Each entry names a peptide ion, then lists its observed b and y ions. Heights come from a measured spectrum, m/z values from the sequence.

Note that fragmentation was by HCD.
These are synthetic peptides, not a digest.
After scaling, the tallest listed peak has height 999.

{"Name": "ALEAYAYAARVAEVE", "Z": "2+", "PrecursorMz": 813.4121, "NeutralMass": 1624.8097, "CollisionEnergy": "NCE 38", "data": {"148.060": [280, "y1"], "185.128": [999, "b2"], "247.129": [200, "y2"], "314.171": [689, "b3"], "385.208": [230, "b4"], "504.261": [20, "y9^2"], "548.271": [60, "b5"], "619.309": [50, "b6"], "702.378": [120, "y6"], "773.415": [230, "y7"], "844.452": [430, "y8"], "1007.516": [649, "y9"], "1078.553": [709, "y10"], "1080.547": [100, "b10"], "1179.616": [40, "b11"], "1241.616": [440, "y11"], "1250.653": [40, "b12"], "1312.653": [260, "y12"], "1379.695": [120, "b13"], "1441.696": [100, "y13"]}}

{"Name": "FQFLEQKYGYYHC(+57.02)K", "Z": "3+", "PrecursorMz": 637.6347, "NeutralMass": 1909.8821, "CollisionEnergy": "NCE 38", "data": {"147.113": [539, "y1"], "276.134": [999, "b2"], "307.143": [969, "y2"], "423.203": [120, "b3"], "444.202": [679, "y3"], "559.758": [60, "y8^2"], "607.266": [300, "y4"], "688.309": [60, "y10^2"], "744.851": [50, "y11^2"], "770.329": [110, "y5"], "818.385": [90, "y12^2"], "827.350": [609, "y6"], "990.414": [609, "y7"], "1118.509": [260, "y8"], "1246.567": [40, "y9"], "1375.610": [90, "y10"]}}

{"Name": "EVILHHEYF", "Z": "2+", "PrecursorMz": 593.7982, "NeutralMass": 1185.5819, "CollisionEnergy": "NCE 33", "data": {"166.086": [999, "y1"], "229.118": [749, "b2"], "329.150": [340, "y2"], "342.202": [300, "b3"], "429.727": [110, "b7^2"], "479.743": [200, "y7^2"], "511.259": [150, "b8^2"], "592.345": [170, "b5"], "595.251": [679, "y4"], "729.404": [190, "b6"], "732.310": [599, "y5"], "858.447": [290, "b7"], "958.478": [589, "y7"], "1021.510": [140, "b8"]}}

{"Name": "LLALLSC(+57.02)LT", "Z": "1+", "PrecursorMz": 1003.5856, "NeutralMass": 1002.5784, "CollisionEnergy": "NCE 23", "data": {"411.297": [470, "b4"], "480.212": [200, "y4"], "524.381": [440, "b5"], "593.296": [300, "y5"], "611.413": [280, "b6"], "706.380": [170, "y6"], "771.443": [819, "b7"], "777.417": [270, "y7"], "884.527": [999, "b8"]}}

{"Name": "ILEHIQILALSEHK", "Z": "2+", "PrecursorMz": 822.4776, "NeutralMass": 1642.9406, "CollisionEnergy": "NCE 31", "data": {"147.113": [340, "y1"], "227.175": [371, "b2"], "284.172": [731, "y2"], "413.214": [113, "y3"], "493.277": [999, "b4"], "500.246": [484, "y4"], "516.316": [51, "b9^2"], "606.361": [598, "b5"], "613.330": [288, "y5"], "644.872": [598, "y11^2"], "684.367": [422, "y6"], "709.394": [237, "y12^2"], "734.420": [515, "b6"], "749.425": [93, "b13^2"], "765.936": [134, "y13^2"], "797.452": [433, "y7"], "847.504": [453, "b7"], "910.536": [381, "y8"], "960.588": [278, "b8"], "1031.625": [309, "b9"], "1038.594": [783, "y9"], "1144.709": [144, "b10"], "1151.678": [587, "y10"], "1288.737": [124, "y11"], "1360.783": [72, "b12"], "1417.780": [103, "y12"]}}

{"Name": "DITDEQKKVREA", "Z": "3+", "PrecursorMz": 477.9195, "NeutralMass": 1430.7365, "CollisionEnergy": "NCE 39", "data": {"219.098": [15, "y2"], "229.118": [328, "b2"], "301.685": [30, "y5^2"], "330.166": [30, "b3"], "365.732": [149, "y6^2"], "375.199": [686, "y3"], "429.761": [149, "y7^2"], "474.267": [999, "y4"], "494.283": [403, "y8^2"], "551.796": [492, "y9^2"], "730.457": [701, "y6"], "858.516": [268, "y7"], "987.558": [149, "y8"]}}

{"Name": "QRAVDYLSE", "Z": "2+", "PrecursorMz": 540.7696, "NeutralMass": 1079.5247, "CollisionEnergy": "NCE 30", "data": {"148.060": [400, "y1"], "235.092": [999, "y2"], "348.177": [30, "y3"], "356.204": [20, "b3"], "367.185": [50, "b6^2"], "423.727": [30, "b7^2"], "455.272": [60, "b4"], "467.243": [120, "b8^2"], "570.299": [380, "b5"], "733.363": [739, "b6"], "846.447": [809, "b7"], "933.479": [160, "b8"]}}

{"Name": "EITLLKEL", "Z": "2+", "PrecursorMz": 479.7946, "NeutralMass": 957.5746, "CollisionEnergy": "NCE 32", "data": {"132.102": [290, "y1"], "243.134": [470, "b2"], "261.145": [50, "y2"], "308.207": [60, "y5^2"], "344.182": [80, "b3"], "389.239": [999, "y3"], "502.324": [809, "y4"], "615.408": [250, "y5"], "698.445": [80, "b6"], "716.455": [490, "y6"], "827.487": [50, "b7"]}}

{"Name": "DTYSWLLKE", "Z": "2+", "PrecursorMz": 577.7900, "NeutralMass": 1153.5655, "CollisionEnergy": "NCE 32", "data": {"148.060": [220, "y1"], "217.082": [470, "b2"], "276.155": [999, "y2"], "389.239": [480, "y3"], "467.177": [60, "b4"], "502.324": [320, "y4"], "688.403": [370, "y5"], "775.435": [669, "y6"], "938.498": [569, "y7"]}}